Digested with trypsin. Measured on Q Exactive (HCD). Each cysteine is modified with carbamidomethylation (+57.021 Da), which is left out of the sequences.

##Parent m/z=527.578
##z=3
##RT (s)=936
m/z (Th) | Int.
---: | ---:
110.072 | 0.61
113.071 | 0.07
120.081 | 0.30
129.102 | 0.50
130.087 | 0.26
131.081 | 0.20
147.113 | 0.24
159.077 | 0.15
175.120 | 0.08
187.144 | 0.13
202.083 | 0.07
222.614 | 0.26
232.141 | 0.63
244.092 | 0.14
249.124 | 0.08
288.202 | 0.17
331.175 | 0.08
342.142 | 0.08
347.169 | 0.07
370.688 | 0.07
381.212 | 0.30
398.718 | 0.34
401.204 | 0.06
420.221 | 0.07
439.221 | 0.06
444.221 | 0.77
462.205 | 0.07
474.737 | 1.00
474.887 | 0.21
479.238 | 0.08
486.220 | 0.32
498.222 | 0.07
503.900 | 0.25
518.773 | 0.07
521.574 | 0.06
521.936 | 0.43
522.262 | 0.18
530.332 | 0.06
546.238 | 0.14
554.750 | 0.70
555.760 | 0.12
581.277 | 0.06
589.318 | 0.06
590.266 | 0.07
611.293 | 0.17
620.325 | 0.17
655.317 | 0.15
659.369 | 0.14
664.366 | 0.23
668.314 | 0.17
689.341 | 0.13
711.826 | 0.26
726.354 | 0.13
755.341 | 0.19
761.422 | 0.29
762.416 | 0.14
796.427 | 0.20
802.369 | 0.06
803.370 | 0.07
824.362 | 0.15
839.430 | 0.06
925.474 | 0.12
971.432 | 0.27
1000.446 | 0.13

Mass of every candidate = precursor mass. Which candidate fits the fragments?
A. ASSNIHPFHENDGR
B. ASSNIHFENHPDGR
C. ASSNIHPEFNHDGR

Chosen: B (ASSNIHFENHPDGR). b and y ion matches: 11 for A, 16 for B and 11 for C.

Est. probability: 0.99
Assigned peaks: y1 175.12, y2 232.14, y3 347.17, y4 444.22, y4^2 222.61, y5 581.28, y7 824.36, y8 971.43, y8^2 486.22, y9^2 554.75, y10^2 611.29, y11^2 668.31, y12^2 711.83, y12^3 474.89, y13^2 755.34, y13^3 503.90, b2 159.08, b9 1000.45, y9-NH3^2 546.24, b4-H2O 342.14, a2 131.08, parent-H2O^3 521.57, internal-SN 202.08, internal-EN 244.09, Imm-H 110.07, Imm-F 120.08